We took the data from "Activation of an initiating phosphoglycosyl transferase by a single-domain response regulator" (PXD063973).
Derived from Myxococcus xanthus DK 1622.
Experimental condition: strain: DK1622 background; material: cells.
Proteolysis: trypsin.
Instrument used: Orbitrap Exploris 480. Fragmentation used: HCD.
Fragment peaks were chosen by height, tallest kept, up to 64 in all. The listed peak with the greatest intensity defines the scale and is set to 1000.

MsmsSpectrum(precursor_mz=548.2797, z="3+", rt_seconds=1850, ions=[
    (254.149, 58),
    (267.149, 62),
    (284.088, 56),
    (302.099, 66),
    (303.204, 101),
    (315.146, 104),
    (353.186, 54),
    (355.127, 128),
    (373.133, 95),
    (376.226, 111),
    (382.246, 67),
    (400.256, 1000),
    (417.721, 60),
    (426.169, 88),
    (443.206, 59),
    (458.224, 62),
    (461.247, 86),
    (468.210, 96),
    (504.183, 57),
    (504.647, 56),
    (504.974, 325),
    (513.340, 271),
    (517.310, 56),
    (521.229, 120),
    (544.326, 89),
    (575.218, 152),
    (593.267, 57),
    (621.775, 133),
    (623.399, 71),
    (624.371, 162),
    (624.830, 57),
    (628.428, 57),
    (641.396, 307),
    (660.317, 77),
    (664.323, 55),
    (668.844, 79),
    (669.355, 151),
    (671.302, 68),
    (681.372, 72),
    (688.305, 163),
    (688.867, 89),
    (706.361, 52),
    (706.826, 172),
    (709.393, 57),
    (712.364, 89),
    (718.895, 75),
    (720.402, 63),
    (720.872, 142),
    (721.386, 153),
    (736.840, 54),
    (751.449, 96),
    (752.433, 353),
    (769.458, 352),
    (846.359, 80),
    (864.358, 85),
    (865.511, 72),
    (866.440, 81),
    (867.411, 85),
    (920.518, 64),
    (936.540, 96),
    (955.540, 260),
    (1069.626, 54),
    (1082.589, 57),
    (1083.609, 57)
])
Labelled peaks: y3 +VGK (303.204) | y4 +P (400.256) | y5 +L (513.340) | y6 +Q (641.396) | y7 +Q (769.458) | y8 +W (955.540) | y13²⁺ (720.872) | b5 (504.183) | b6 +A (575.218) | b7 +L (688.305) | y4-H2O (382.246) | y6-NH3 (624.371) | y7-NH3 (752.433) | y13-NH3²⁺ (712.364) | internal-PVG (254.149) | internal-EGD-H2O (284.088) | internal-EGD (302.099) | internal-WQ (315.146) | internal-EGDA (373.133) | internal-WQQ (443.206)
Peptide candidates: {"AMEGDALWQQLPVGK": 0.99}
Mods: none | Elemental formula: C73H115N19O22S | Calculated mass: 1641.8185 Da | Error: -0.7 ppm | Share of listed intensity explained: 51% | Observed mass: 1641.817 Da | Specificity: one end was not made by the enzyme | Residues whose order the peaks leave open: A1-M2, E3-D5, V13-K15